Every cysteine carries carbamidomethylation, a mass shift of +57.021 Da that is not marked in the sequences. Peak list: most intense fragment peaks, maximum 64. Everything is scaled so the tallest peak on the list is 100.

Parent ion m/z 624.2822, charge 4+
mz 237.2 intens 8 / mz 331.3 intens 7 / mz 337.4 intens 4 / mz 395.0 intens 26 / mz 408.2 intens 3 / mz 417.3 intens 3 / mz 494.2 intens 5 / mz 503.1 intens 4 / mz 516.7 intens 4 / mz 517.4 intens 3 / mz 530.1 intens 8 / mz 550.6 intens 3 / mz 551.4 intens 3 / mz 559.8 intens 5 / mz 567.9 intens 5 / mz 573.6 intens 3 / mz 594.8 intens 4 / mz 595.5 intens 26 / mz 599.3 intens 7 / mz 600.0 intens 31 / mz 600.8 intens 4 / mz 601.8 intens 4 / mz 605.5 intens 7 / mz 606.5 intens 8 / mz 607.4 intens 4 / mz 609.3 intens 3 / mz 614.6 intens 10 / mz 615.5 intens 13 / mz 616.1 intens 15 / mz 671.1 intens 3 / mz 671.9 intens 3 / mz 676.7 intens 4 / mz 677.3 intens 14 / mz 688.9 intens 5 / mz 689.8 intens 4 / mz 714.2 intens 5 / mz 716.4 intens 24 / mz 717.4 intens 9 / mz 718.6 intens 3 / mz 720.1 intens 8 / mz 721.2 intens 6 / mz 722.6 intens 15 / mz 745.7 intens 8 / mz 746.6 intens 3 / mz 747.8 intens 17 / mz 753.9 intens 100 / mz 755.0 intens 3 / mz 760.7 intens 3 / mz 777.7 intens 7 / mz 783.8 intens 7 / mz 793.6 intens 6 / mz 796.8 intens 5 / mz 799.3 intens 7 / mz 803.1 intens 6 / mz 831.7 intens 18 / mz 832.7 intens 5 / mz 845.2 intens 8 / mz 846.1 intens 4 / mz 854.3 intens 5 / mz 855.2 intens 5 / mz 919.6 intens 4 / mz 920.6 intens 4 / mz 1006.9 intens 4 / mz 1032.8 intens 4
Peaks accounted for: no ion series assigned
Best hit: no confident match
Precursor neutral mass: 2493.100 Da

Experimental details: Taxonomy: Homo sapiens. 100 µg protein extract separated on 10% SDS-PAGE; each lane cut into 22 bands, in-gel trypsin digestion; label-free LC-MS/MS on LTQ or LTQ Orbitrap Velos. Recorded for this sample: material: carotid atherosclerotic plaque tissue; clinical group: carotid atherosclerosis; method: SDS-PAGE in-gel tryptic digest, label-free LC-MS/MS; fraction: gel band 160701145910. The proteins had been digested by trypsin. Peptide fragmentation: CID. Fragments were measured at unit resolution, so match them within 0.5 m/z.